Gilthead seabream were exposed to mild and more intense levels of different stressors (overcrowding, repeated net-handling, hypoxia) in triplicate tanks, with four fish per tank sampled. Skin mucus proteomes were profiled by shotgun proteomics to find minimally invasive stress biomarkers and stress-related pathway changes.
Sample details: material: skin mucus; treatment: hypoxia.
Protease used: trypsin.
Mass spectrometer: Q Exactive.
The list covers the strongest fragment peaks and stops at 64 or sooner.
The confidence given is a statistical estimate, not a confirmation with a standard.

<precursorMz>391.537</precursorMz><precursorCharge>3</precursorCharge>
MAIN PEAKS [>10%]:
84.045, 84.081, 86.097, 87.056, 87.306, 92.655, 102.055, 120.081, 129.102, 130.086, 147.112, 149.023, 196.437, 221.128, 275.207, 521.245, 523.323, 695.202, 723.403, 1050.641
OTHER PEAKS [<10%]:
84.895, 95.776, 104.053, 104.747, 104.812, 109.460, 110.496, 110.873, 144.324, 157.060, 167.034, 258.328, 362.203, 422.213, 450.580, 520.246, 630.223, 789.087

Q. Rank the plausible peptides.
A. NSTFAETFKK
Match probability: 99%

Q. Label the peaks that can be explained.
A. 120.081: imm F, 129.102: y1-H2O+, 84.081: imm K-NH3, 87.056: a1+, 147.112: y1+, 84.045: imm E-H2O, 523.323: y4+, 130.086: y1-NH3+, 275.207: y2+, 102.055: imm E, 723.403: y6+, 362.203: y6++

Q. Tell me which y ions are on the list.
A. y1, y2, y4 and y6.

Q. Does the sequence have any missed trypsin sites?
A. 1, on the C-terminal side of K9.

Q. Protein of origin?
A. Transketolase (TKTL2, A0A671USA3), residues 353 to 362.

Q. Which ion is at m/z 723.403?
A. The peak at m/z 723.403 is assigned to y6+, which represents the last 6 residues (AETFKK), charge 1+.